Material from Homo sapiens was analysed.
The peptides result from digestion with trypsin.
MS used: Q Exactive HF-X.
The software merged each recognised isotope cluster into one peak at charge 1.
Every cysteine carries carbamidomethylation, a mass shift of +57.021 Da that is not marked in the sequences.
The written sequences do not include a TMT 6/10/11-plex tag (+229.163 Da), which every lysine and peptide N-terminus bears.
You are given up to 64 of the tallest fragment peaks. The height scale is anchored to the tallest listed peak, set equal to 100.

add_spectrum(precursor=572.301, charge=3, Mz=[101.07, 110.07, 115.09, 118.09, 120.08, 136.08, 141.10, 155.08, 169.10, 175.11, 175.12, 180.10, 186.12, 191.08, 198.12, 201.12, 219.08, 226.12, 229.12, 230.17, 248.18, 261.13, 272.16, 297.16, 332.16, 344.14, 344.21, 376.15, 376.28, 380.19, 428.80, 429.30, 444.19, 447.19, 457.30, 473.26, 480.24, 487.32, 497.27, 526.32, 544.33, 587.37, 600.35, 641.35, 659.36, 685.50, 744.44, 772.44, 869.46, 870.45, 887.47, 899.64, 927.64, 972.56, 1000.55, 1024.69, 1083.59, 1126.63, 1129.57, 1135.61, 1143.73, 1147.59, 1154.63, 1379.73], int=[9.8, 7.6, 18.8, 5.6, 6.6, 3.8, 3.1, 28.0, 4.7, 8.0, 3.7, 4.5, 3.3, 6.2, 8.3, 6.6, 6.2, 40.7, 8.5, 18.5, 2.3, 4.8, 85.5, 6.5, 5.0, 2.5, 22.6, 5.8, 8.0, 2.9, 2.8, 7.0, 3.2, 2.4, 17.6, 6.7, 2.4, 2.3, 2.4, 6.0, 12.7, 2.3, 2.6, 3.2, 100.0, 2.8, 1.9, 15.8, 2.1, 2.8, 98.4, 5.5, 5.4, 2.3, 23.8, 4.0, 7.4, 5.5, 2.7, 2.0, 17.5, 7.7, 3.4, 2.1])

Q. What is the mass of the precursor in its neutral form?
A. 1713.881 Da, which is the difference m/z − 1.00728 multiplied by 3.

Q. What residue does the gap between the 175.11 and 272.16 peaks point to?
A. The residue matching the gap of 97.05 is proline (P), residue mass 97.05.

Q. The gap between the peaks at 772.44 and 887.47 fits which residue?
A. The step is 115.03; aspartate (D) has residue mass 115.03 and matches it.

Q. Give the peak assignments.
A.
101.07	immonium Q
118.09	y1
141.10	internal-AP-CO
155.08	internal-PG
169.10	internal-AP
175.11	y2
191.08	internal-M[+15.9949]A-CO
198.12	internal-PQ-CO
201.12	internal-LS
219.08	internal-M[+15.9949]A
226.12	internal-PQ
229.12	internal-DI
230.17	whole tag
261.13	internal-LM[+15.9949]
272.16	y3
297.16	internal-APQ
344.14	internal-DID
344.21	b1
376.15	internal-DLM[+15.9949]
380.19	internal-PQPG
429.30	a2
444.19	internal-M[+15.9949]APQ
447.19	internal-DLM[+15.9949]A
457.30	b2
480.24	y5-NH3
497.27	y5
526.32	b3-H2O
544.33	b3
641.35	b4-H2O
659.36	b4
744.44	a5
772.44	b5
869.46	b6-H2O
887.47	b6
972.56	a7
1000.55	b7
1083.59	b8-CH4SO
1129.57	b8-H2O
1147.59	b8
1154.63	b9-CH4SO
1379.73	b11-CH4SO

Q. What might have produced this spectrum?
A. NLSDIDLM[+15.9949]APQPGV - 99%